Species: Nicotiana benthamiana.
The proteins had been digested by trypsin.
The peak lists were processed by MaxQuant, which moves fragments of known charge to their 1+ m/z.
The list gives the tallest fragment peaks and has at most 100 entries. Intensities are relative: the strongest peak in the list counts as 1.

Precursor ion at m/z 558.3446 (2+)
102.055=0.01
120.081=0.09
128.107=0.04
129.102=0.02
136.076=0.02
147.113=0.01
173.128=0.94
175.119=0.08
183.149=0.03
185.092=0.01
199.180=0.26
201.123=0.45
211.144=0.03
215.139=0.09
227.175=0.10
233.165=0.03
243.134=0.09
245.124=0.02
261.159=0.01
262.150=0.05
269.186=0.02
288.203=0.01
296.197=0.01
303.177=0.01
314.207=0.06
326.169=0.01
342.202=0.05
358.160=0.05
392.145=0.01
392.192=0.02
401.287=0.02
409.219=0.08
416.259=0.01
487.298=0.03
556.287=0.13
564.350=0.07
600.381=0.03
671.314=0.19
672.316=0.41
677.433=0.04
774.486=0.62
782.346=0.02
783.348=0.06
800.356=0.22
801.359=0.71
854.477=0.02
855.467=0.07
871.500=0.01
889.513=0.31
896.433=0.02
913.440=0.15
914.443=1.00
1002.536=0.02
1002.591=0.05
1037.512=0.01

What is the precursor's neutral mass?
The expression (m/z − 1.00728) × 2 evaluates to 1114.675 Da.

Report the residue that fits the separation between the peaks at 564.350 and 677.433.
Gap 113.083: leucine or isoleucine (L/I), residue mass 113.084.

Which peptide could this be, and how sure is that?
ILDPLYLIR (prob. 0.99)

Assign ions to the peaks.
136.076 immonium Y, 175.119 y1, 199.180 a2, 227.175 b2, 288.203 y2, 314.207 a3, 326.169 int(LDP), 342.202 b3, 401.287 y3, 564.350 y4, 677.433 y5, 774.486 y6, 871.500 y7-H2O, 889.513 y7, 1002.591 y8